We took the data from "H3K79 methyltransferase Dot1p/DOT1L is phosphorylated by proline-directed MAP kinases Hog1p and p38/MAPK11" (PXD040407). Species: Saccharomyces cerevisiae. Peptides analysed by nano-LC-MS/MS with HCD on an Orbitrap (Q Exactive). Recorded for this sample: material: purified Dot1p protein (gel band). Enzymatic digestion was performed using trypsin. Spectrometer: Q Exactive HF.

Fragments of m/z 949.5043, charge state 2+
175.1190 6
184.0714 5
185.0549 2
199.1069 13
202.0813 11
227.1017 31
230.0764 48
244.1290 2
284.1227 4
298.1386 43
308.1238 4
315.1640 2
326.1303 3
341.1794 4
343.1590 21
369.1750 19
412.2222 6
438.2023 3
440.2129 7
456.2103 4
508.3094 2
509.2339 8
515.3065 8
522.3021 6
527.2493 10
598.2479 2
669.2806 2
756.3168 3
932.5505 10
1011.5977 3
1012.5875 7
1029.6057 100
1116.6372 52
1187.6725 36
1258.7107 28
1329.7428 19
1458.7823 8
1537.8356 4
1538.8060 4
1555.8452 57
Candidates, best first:
1) NDIPEAAASPPSLLSFLR | confident, 99%
Modifications: none
Error: -0.3 ppm
Explained intensity: 90%
Bond coverage: 11 of 17
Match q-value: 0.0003
From protein: Oxysterol-binding protein homolog 3 (OSH3, P38713)
Species: Saccharomyces cerevisiae
Precursor neutral mass: 1896.994 Da
Peak annotations:
175.1190	y1 +R
522.3021	y4 +SFL
932.5505	y8
1029.6057	y9 +P
515.3065	y9^2
1116.6372	y10 +S
1187.6725	y11 +A
1258.7107	y12 +A
1329.7428	y13 +A
1458.7823	y14 +E
1555.8452	y15 +P
230.0764	b2 +ND
343.1590	b3 +I
440.2129	b4 +P
1011.5977	y9-H2O
1012.5875	y9-NH3
1537.8356	y15-H2O
1538.8060	y15-NH3
326.1303	b3-NH3
202.0813	a2
315.1640	a3
199.1069	int PE-CO
227.1017	int PE
298.1386	int PEA
369.1750	int PEAA
508.3094	int PPSLL